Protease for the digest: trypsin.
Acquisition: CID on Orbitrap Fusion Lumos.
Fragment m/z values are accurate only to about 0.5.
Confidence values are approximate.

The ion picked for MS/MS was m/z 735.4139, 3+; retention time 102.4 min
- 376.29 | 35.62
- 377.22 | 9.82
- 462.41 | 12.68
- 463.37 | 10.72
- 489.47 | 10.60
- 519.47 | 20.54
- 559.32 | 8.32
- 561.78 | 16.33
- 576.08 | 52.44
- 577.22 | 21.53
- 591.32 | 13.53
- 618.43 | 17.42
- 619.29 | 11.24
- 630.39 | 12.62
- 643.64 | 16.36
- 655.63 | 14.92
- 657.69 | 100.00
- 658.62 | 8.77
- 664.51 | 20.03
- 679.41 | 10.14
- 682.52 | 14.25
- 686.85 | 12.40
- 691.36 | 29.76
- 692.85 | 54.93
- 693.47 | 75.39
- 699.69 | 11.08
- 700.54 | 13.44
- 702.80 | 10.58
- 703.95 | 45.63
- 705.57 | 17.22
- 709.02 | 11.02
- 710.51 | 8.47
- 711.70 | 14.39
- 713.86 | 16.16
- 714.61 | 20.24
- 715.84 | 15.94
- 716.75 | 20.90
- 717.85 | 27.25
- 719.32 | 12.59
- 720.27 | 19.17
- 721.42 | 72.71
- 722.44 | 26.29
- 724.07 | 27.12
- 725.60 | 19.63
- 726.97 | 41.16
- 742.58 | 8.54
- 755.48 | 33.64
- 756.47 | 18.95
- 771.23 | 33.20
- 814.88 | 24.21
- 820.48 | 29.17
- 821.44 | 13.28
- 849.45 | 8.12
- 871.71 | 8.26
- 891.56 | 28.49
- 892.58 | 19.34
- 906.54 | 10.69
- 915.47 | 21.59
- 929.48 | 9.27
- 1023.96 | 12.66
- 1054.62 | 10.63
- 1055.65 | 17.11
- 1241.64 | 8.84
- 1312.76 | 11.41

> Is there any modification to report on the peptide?
Yes. The peptide carries the following: a TMT 6/10/11-plex tag on the N-terminus and a TMT 6/10/11-plex tag on K18.

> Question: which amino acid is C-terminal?
K = lysine.

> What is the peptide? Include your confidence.
- (+229.16)-AVAFHPAGGLYAVGSNSK(+229.16) (0.99)

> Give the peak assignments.
| m/z | ion |
|---|---|
| 657.69 | b11^2+ |
| 721.42 | y5 |
| 692.85 | b12^2+ |
| 576.08 | b10^2+ |
| 376.29 | y1 |
| 755.48 | b5 |
| 771.23 | b14^2+ |
| 820.48 | y6 |
| 891.56 | y7 |
| 722.44 | y5 13C |
| 915.47 | b17^2+ |
| 519.47 | b9^2+ |
| 664.51 | y4 |
| 725.60 | y13^2+ |
| 892.58 | y7 13C |
| 756.47 | b5 13C |
| 618.43 | b4 |
| 821.44 | y6 13C |
| 462.41 | b7^2+ |
| 463.37 | y2 |
| 1054.62 | y8 |
| 377.22 | y1 13C |
| 742.58 | b13^2+ |
| 559.32 | y3-18 |
| 871.71 | b16^2+ |

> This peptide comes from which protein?
WD repeat-containing protein 47 (WDR47, O94967), residues 611 to 628.